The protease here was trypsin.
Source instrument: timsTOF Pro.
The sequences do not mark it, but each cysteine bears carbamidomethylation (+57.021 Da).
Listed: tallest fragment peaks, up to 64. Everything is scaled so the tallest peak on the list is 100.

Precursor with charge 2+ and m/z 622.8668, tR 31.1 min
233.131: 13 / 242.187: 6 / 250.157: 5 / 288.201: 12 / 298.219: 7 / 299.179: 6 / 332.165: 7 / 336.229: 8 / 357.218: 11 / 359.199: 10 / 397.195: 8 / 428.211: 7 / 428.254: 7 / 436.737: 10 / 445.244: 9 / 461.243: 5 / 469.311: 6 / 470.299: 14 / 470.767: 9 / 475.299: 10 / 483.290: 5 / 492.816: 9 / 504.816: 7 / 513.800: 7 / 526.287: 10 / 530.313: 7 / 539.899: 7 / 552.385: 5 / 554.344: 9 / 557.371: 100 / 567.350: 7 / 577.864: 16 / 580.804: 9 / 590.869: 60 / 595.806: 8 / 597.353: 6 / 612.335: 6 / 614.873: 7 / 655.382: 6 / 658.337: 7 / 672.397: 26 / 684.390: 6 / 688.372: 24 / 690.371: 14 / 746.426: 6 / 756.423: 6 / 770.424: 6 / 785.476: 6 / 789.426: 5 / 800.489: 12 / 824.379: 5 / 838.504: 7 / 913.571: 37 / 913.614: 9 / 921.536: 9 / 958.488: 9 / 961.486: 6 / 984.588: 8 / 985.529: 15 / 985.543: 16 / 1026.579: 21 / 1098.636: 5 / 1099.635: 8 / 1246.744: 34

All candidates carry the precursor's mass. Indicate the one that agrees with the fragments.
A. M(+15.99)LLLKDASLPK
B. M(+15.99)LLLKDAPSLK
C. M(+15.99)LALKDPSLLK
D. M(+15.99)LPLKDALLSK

(C)
Count of matched b and y ions: 2 for A, 3 for B, 11 for C and 2 for D.

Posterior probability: 99%
Ions assigned:
- 233.131: a2
- 242.187: y2-H2O
- 332.165: b3
- 428.211: b8-NH3++
- 428.254: int. ALKD
- 436.737: b8++
- 445.244: b4
- 492.816: y9++
- 557.371: y5
- 590.869: precursor-CH4SO++
- 672.397: y6
- 688.372: b6
- 800.489: y7
- 913.571: y8
- 985.543: b9
- 1098.636: b10